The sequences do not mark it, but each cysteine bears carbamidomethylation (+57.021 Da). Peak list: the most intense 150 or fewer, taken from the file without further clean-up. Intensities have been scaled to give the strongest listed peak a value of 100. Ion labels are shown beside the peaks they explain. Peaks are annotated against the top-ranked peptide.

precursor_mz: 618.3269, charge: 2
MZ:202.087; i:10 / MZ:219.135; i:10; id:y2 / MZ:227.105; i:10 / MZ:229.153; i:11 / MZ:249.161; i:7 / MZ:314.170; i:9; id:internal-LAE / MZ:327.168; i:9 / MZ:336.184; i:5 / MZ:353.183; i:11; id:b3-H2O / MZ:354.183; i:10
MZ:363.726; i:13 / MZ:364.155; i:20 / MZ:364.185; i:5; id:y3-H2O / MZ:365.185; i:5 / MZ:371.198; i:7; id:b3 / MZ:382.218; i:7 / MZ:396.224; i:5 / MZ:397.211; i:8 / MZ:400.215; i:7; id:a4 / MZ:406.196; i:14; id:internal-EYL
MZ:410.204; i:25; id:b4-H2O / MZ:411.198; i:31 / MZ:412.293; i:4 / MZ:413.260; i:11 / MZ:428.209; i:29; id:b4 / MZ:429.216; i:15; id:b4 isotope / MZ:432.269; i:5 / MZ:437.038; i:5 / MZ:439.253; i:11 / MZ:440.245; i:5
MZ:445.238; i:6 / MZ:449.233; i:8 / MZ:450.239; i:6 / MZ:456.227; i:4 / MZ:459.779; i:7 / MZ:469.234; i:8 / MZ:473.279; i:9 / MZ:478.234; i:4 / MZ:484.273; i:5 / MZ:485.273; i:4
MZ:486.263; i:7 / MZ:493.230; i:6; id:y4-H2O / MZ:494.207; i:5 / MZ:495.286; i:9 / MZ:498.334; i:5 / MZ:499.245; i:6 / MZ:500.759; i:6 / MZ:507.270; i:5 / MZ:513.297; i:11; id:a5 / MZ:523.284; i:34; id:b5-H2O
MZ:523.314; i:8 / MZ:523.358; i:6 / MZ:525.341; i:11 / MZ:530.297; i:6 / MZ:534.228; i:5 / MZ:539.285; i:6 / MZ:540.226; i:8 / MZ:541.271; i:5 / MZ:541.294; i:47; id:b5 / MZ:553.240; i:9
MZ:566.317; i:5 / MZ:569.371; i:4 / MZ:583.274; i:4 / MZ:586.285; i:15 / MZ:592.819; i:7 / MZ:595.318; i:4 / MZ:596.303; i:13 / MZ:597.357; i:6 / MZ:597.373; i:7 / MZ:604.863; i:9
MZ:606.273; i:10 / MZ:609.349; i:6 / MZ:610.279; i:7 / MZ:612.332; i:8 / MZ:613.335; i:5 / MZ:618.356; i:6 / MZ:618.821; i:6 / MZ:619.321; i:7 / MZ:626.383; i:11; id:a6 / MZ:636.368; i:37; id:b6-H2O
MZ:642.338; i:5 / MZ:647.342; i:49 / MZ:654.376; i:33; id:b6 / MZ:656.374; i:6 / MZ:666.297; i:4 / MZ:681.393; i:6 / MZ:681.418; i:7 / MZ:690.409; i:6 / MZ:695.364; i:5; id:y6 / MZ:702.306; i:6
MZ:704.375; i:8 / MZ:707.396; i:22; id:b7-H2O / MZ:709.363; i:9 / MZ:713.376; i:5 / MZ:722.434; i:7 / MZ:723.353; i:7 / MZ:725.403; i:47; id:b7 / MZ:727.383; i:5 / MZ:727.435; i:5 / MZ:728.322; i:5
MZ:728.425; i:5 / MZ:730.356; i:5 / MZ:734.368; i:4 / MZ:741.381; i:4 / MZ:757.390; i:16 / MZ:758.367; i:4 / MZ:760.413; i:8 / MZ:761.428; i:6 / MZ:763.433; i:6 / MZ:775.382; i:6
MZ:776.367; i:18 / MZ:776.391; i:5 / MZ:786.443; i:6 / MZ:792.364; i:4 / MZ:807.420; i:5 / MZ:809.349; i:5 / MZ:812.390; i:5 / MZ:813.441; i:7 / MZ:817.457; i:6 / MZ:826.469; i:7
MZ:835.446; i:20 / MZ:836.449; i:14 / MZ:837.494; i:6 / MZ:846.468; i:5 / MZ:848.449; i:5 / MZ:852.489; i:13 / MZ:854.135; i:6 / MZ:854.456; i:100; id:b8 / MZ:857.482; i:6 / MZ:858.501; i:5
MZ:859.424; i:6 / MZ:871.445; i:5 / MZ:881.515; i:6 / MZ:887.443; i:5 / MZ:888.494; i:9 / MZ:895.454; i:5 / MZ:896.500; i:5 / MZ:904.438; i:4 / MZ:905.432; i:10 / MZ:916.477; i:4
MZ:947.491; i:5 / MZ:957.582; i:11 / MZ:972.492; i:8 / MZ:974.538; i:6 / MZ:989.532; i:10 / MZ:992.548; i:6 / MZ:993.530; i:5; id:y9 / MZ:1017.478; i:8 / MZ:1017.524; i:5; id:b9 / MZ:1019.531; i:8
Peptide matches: {"ELQGLLAEYLS": "secure"}
Formula: C56H90N12O19; Precursor error: -4.3 ppm; Explained intensity: 34%; Backbone bonds with an ion: 8 of 10; Protein: RNA polymerase, sigma-24 subunit, ECF subfamily (Amuc_0459, B2UNI5); Position in protein: 189-199

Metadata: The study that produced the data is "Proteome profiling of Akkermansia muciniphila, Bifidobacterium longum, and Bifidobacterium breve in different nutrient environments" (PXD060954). The sample originates from Akkermansia muciniphila ATCC BAA-835. Experimental condition: strain: ATCC BAA-835; treatment: monoculture; medium: BHI base medium; material: cell pellet; time: 24 h. Digest: trypsin. The instrument used was timsTOF Pro.